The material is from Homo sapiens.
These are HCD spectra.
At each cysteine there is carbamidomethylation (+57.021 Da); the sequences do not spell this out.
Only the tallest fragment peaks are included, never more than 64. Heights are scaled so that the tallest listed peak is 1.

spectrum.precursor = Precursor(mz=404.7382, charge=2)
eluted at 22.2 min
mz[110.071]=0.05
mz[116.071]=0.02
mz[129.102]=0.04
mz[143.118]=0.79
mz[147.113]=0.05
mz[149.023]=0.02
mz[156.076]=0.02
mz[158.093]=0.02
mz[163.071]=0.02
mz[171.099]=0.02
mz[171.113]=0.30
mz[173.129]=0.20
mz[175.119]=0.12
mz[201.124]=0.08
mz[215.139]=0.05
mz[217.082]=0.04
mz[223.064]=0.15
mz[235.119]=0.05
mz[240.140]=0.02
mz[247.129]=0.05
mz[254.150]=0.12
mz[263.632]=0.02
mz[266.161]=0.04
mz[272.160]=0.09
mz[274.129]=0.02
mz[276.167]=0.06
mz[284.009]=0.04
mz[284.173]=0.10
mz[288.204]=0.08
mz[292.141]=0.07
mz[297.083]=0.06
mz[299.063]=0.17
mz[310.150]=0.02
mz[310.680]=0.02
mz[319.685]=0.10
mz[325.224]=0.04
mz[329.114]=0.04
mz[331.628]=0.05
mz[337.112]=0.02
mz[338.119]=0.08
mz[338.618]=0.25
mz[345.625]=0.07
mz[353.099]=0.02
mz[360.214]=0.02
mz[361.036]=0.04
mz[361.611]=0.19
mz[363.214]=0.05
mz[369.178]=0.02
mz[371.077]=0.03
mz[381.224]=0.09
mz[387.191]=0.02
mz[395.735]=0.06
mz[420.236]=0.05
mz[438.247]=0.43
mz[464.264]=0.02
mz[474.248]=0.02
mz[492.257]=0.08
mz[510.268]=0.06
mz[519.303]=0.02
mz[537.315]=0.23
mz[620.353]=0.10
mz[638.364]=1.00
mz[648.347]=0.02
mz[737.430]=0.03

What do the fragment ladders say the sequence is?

A precursor at m/z 404.7382 with charge 2+ means a neutral mass of 807.462 Da.

y series, C-terminal residue first, counted from water plus a proton (19.018):
y1 147.113: +128.095 = K
y2 284.173: +137.060 = H
y3 381.224: +97.051 = P
y4 438.247: +57.023 = G
y5 537.315: +99.068 = V
y6 638.364: +101.049 = T
y7 737.430: +99.066 = V
Last y ion to MH+: 71.04 = A

The b ions, taken from the N-terminus, build up from a proton (1.007):
b2 171.113: +170.106 = a gap that could be A + V, or G + L/I
b3 272.160: +101.047 = T

With a calculated mass of 807.460 Da, AVTVGPHK is the matched peptide.

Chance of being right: 99%
Identified fragments: y1 = 147.113, y2 = 284.173, y3 = 381.224, y4 = 438.247, y5 = 537.315, y6 = 638.364, y6^2+ = 319.685, y7 = 737.430, b2 = 171.113, b3 = 272.160, y1-H2O = 129.102, y2-H2O = 266.161, y3-H2O = 363.214, y4-H2O = 420.236, y6-H2O = 620.353, y6-H2O^2+ = 310.680, y7-H2O^2+ = 360.214, b3-H2O = 254.150, a2 = 143.118, prec-H2O^2+ = 395.735, int(VT-CO) = 173.129, int(VT) = 201.124, int(PH) = 235.119, int(GPH) = 292.141, Imm-H = 110.071